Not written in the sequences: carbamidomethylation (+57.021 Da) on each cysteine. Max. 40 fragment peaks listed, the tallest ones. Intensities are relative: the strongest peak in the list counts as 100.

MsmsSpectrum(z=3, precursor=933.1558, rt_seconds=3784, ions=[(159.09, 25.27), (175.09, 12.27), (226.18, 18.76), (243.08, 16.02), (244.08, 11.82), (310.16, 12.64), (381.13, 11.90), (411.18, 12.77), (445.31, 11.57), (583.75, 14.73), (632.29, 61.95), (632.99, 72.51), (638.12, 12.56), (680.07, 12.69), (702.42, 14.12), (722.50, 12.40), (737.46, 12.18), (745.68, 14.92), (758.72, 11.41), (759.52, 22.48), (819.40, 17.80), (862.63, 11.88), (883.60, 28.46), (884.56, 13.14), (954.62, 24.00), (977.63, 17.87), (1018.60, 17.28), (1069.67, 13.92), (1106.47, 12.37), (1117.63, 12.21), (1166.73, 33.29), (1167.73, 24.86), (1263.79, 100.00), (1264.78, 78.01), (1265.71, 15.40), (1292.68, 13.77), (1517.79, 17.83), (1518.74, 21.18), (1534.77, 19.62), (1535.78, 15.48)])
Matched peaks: {"445.31": "y4", "883.60": "y8", "954.62": "y9 +A", "1069.67": "y10 +D", "1166.73": "y11 +P", "1263.79": "y12 +P", "632.29": "y12++", "745.68": "y14++ +LL", "243.08": "b2 +QN", "1534.77": "b12", "680.07": "y13-H2O++", "226.18": "b2-NH3", "411.18": "b3-H2O", "1517.79": "b12-NH3", "1117.63": "a9", "159.09": "W immonium", "884.56": "y8 isotope", "1167.73": "y11 isotope", "1264.78": "y12 isotope", "1535.78": "b12 isotope"}
Proposed sequence: QNWEDTKDKYLLPPDAPELVQAVK
Probability correct: 0.90
Modifications: none
Molecular formula: C127H197N31O40
Matched intensity: 61%
From protein: Nebulin (NEB, P20929)
Taxon: Homo sapiens
Measured neutral mass: 2796.446 Da

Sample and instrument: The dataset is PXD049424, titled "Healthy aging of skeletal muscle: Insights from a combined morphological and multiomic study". The origin of the sample is Homo sapiens. Peptides were generated by digestion with trypsin. MS2 spectra: HCD, acquired on Orbitrap Fusion Lumos. Fragment masses are of low resolution, good to about 0.5 m/z.